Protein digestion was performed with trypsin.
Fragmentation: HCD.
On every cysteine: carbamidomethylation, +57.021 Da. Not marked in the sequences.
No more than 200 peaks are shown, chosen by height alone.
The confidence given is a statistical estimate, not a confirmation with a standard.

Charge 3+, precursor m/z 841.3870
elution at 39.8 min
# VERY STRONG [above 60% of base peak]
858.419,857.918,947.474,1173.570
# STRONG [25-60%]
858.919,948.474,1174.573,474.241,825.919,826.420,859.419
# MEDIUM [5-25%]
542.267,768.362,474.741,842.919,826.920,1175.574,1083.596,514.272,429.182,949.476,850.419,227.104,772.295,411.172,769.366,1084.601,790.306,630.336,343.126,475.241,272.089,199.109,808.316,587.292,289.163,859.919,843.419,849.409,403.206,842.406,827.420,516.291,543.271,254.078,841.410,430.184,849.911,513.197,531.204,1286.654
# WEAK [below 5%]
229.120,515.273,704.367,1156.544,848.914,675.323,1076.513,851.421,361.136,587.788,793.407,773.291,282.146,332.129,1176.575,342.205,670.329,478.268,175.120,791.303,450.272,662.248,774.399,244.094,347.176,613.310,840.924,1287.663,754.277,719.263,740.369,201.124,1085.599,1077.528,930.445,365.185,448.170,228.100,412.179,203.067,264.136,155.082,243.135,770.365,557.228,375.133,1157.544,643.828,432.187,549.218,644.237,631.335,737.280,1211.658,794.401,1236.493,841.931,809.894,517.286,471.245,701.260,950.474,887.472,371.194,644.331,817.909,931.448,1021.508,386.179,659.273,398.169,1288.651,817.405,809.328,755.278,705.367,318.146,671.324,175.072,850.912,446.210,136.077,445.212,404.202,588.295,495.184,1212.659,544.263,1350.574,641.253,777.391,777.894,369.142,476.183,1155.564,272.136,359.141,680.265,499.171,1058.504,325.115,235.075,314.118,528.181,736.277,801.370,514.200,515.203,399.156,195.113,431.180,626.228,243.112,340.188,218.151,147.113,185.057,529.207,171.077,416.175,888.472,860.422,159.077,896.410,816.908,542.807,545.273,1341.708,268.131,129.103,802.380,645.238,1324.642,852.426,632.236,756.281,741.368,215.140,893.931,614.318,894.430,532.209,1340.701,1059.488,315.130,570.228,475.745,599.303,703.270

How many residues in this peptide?
24 residues in total.

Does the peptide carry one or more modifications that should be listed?
Yes. To report: oxidation on M13.

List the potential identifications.
DSSASTMGAPPSM(+15.99)LPEPGYNINNR, confident, 99%

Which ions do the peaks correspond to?
y(15)++ isotope	858.419
y(15)++	857.918
y(8)	947.474
y(10)	1173.570
y(15)++ 2nd isotope	858.919
y(8) isotope	948.474
y(10) isotope	1174.573
y(8)++	474.241
y(15)-CH4SO++	825.919
y(15)-CH4SO++ isotope	826.420
y(15)++ 3rd isotope	859.419
PPSM(+15.99)L internal	542.267
y(8)++ isotope	474.741
y(15)-CH4SO++ 2nd isotope	826.920
y(10) 2nd isotope	1175.574
PPSM(+15.99) internal	429.182
y(8) 2nd isotope	949.476
y(7)	850.419
PE internal	227.104
b(9)-H2O	790.306
y(5)	630.336
b(4)-H2O	343.126
y(8)++ 2nd isotope	475.241
b(3)-H2O	272.089
PE-CO internal	199.109
b(9)	808.316
y(10)++	587.292
y(2)	289.163
y(15)-NH3++	849.409
y(3)	403.206
y(15)-CH4SO++ 3rd isotope	827.420
y(4)	516.291
PPSM(+15.99)L internal isotope	543.271
PPSM(+15.99) internal isotope	430.184
y(15)-NH3++ isotope	849.911
b(6)-H2O	531.204
y(11)	1286.654
y(10)-NH3	1156.544
y(15)-H2O++	848.914
y(9)	1076.513
y(7) isotope	851.421
b(4)	361.136
PPS internal	282.146
PSM(+15.99) internal	332.129
y(10) 3rd isotope	1176.575
y(1)	175.120
b(9)-H2O isotope	791.303
b(7)-H2O	662.248
y(5)-NH3	613.310
y(11) isotope	1287.663
b(8)-H2O	719.263
y(8)-NH3	930.445
b(5)	448.170
b(2)	203.067
PPS-H2O internal	264.136
PG internal	155.082
y(10)-NH3 isotope	1157.544
y(11)++	643.828
PGYN internal	432.187
b(6)	549.218
y(5) isotope	631.335
b(8)	737.280
b(13)	1236.493
y(8) 3rd isotope	950.474
y(11)++ isotope	644.331
y(8)-NH3 isotope	931.448
y(3)-NH3	386.179
PGY internal	318.146
a(2)	175.072
Imm-Y	136.077
PSM(+15.99)L internal	445.212
y(10)-H2O	1155.564
y(2)-NH3	272.136
b(7)	680.265
y(9)-H2O	1058.504
SM(+15.99) internal	235.075
PSM(+15.99)-H2O internal	314.118
PP internal	195.113
LPE internal	340.188
b(2)-H2O	185.057
SA internal	159.077
PGYNI internal	545.273
y(7) 2nd isotope	852.426
y(5)-NH3 isotope	614.318
b(6)-H2O isotope	532.209
y(9)-NH3	1059.488
y(8)++ 3rd isotope	475.745

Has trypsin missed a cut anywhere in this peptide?
No, none.

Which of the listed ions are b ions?
b2, b4, b5, b6, b7, b8, b9 and b13.

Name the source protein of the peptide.
N-acetylaspartylglutamate synthase A (RIMKLA, Q8IXN7), residues 360 to 383.